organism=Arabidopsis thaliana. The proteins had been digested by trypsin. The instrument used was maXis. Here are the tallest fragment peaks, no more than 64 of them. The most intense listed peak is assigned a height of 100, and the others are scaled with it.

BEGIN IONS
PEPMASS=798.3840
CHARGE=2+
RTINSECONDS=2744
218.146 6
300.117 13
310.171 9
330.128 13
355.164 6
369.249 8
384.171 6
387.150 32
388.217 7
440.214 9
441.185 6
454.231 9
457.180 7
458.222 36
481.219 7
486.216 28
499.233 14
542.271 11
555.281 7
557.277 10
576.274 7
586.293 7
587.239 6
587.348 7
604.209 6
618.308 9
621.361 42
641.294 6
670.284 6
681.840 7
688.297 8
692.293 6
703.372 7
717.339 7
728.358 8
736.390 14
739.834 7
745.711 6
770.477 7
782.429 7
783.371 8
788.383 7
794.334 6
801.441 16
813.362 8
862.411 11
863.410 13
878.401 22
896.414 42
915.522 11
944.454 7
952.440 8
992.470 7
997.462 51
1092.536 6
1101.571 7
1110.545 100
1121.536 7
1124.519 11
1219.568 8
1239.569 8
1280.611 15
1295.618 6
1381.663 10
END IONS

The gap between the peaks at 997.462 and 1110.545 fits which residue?
Subtraction gives 113.083, which matches the residue mass of leucine or isoleucine (L/I) (113.084).

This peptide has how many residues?
Number of residues: 14.

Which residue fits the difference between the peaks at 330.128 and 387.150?
The step is 57.022; glycine (G) has residue mass 57.021 and matches it.

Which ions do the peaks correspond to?
y_9 1110.545, y_8 997.462, y_7 896.414, y_5 621.361, a_5 458.222, b_4 387.150, b_5 486.216, y_7-H2O 878.401, y_6 736.390, y_8 2+ 499.233, b_3 330.128, y_12 1381.663, y_2 310.171, y_9-H2O 1092.536

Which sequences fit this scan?
DVDGVLTC[Carbamidomethyl]DPTIYK
Conf.: almost certain, 99%

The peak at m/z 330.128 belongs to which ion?
The ion at m/z 330.128 is b_3, corresponding to the first 3 residues (DVD), charge 1+.